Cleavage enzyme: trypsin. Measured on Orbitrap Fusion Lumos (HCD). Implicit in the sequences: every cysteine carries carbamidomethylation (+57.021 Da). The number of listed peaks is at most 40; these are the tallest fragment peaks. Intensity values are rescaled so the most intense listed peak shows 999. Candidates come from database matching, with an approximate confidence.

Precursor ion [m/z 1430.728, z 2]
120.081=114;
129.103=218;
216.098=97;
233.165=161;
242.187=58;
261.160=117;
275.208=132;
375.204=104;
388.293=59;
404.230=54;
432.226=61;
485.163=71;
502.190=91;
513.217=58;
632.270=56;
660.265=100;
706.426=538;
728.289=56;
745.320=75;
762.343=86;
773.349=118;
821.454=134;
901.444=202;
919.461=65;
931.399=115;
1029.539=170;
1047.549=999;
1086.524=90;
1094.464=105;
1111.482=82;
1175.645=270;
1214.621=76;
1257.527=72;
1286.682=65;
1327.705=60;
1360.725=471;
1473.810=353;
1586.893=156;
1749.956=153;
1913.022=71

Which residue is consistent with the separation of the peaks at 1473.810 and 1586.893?
Difference 113.083, in line with leucine or isoleucine (L/I) (residue mass 113.084).

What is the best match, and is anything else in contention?
  FLNTNGDWYYILGQKPEDGGGFLKK, 0.99

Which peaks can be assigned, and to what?
120.081 is imm. F; 129.103 is y1-H2O; 216.098 is internal NT; 233.165 is a2; 242.187 is internal LK; 261.160 is b2; 275.208 is y2; 375.204 is b3; 388.293 is y3; 513.217 is internal WYY; 706.426 is y7; 745.320 is b7-NH3; 762.343 is b7; 821.454 is y8; 931.399 is b8-NH3; 1029.539 is y10-H2O; 1047.549 is y10; 1094.464 is b9-NH3; 1111.482 is b9; 1175.645 is y11; 1257.527 is b10-NH3; 1286.682 is y12-NH3; 1360.725 is y13; 1473.810 is y14; 1586.893 is y15; 1749.956 is y16; 1913.022 is y17

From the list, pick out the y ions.
y2, y3, y7, y8, y10, y11, y13, y14, y15, y16 and y17.